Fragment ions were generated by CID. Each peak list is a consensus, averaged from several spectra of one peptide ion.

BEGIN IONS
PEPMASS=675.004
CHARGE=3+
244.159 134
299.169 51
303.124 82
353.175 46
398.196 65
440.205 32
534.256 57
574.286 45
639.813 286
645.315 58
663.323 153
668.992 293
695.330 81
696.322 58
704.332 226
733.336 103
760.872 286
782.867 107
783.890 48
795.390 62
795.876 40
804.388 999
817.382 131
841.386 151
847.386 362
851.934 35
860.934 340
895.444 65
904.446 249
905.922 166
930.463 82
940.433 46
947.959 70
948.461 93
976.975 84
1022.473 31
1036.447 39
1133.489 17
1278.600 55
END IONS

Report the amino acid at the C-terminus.
Lysine, symbol K.

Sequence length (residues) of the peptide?
It has 19 residues.

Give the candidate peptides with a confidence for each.
AGSSLSIEPNHLSDELEPK
Chance of being right: 0.99

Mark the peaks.
y2: 244.159
b4: 303.124
b5-H2O: 398.196
y9++: 534.256
y11++: 639.813
parent-H2O+++: 668.992
y12-H2O++: 695.330
b14-NH3++: 696.322
y12++: 704.332
y13++: 760.872
y14-H2O++: 795.390
y14-NH3++: 795.876
y14++: 804.388
y7: 817.382
y15-H2O++: 851.934
y15++: 860.934
y16-H2O++: 895.444
y16++: 904.446
y8: 930.463
y17++: 947.959
y17++ 13C: 948.461
y11: 1278.600

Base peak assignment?
At m/z 804.388 the ion is y14++, which denotes the last 14 residues (SIEPNHLSDELEPK), charge 2+.